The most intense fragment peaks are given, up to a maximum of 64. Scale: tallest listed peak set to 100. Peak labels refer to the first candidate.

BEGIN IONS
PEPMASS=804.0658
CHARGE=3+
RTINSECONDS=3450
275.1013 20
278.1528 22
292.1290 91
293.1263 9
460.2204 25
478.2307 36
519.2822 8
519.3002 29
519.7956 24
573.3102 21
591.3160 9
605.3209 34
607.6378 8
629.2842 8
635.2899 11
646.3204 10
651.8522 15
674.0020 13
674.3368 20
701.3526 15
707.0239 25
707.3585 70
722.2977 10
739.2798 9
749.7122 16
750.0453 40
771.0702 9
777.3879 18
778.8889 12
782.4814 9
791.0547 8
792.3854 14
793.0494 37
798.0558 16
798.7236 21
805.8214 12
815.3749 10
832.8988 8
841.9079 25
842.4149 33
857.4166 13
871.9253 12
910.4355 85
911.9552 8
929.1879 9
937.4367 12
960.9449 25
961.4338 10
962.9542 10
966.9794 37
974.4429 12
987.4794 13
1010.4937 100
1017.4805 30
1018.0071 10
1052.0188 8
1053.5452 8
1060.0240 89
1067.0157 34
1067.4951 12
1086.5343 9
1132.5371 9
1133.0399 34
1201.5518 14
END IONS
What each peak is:
m/z 278.1528: y2
m/z 519.3002: y8^2
m/z 605.3209: y10^2
m/z 777.3879: y13^2
m/z 841.9079: y14^2
m/z 910.4355: y15^2
m/z 966.9794: y16^2
m/z 1010.4937: y17^2
m/z 674.0020: y17^3
m/z 1060.0240: y18^2
m/z 707.0239: y18^3
m/z 749.7122: y19^3
m/z 292.1290: b2
m/z 478.2307: b4
m/z 591.3160: b5
m/z 857.4166: b7
m/z 1086.5343: b9
m/z 1201.5518: b10
m/z 960.9449: b16^2
m/z 1017.4805: b17^2
m/z 1067.0157: b18^2
m/z 1132.5371: b19^2
m/z 832.8988: y14-18^2
m/z 275.1013: b2-17
m/z 460.2204: b4-18
m/z 573.3102: b5-18
m/z 798.0558: prec-18^3
m/z 674.3368: y17^3 13C
m/z 750.0453: y19^3 13C
m/z 842.4149: y14^2 13C
Call: YQVSIHETQDGDDRYLLVMK - 99%
PTMs: none
Calculated monoisotopic mass: 2409.1635 Da
Intensity explained: 66%
Cleavages seen: 14 of 19
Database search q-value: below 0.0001
Residues the ladder does not order: T8-Q9, G11-D12, D13-L16

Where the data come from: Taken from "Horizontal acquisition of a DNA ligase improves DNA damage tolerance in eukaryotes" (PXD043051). In terms of species, the sample is from Adineta vaga. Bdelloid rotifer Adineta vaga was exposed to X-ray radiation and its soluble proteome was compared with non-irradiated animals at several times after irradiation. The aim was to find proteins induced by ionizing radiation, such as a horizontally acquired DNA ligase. Recorded for this sample: material: whole animal soluble protein extract. Peptides were generated by digestion with trypsin. For these measurements the instrument was timsTOF Pro.